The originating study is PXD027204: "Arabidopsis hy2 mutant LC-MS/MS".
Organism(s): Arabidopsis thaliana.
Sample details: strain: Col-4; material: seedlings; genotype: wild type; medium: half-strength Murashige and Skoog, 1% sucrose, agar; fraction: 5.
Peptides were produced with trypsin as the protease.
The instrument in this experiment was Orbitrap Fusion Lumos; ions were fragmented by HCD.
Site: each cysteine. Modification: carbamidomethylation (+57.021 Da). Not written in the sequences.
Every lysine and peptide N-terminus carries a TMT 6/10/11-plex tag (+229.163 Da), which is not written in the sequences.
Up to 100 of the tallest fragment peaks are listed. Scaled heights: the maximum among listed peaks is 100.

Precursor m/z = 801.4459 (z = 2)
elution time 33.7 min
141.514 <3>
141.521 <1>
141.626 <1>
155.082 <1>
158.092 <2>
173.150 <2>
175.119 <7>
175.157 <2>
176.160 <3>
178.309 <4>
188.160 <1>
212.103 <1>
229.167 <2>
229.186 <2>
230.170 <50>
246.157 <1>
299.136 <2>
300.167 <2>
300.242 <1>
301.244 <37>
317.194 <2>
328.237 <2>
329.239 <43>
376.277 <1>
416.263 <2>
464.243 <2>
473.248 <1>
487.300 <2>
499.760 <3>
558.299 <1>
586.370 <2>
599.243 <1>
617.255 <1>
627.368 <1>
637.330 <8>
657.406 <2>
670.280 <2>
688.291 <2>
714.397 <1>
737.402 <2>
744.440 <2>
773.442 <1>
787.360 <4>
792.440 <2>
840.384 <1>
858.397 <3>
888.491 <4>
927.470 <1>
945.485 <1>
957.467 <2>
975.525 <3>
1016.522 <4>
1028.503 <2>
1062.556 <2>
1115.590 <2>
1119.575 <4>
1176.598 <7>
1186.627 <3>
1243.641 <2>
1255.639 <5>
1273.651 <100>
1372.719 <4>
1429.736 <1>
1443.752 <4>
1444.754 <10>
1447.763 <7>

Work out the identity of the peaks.
y1 +R at 175.119 | y2 +A at 246.157 | y3 +A at 317.194 | y4 +V at 416.263 | y5 +A at 487.300 | y6 +V at 586.370 | y7 +A at 657.406 | y8 +S at 744.440 | y10 +SG at 888.491 | y11 +S at 975.525 | y12 +S at 1062.556 | y13 +G at 1119.575 | y14 +G at 1176.598 | y15 +P at 1273.651 | y15^2+ at 637.330 | b1 +V at 329.239 | b5 at 627.368 | b6 +S at 714.397 | b9 +SGS at 945.485 | b10 +A at 1016.522 | b11 +V at 1115.590 | b12 +A at 1186.627 | y1-NH3 at 158.092 | y3-NH3 at 300.167 | y15-H2O at 1255.639 | b9-H2O at 927.470 | a1 at 301.244 | precursor-H2O^2+ at 792.440 | internal-PG at 155.082 | internal-PGG at 212.103 | internal-PGGS at 299.136 | tag ion at 230.170

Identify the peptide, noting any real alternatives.
#1 VPGGSSSGSAVAVAAR (prob. 99%)

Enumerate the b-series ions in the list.
b1, b5, b6, b9, b10, b11 and b12.

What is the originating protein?
Amidase 1 (AMI1, Q9FR37), residues 109 to 124.

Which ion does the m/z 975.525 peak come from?
That peak, m/z 975.525, is y11: the last 11 residues (SSGSAVAVAAR), charge 1+.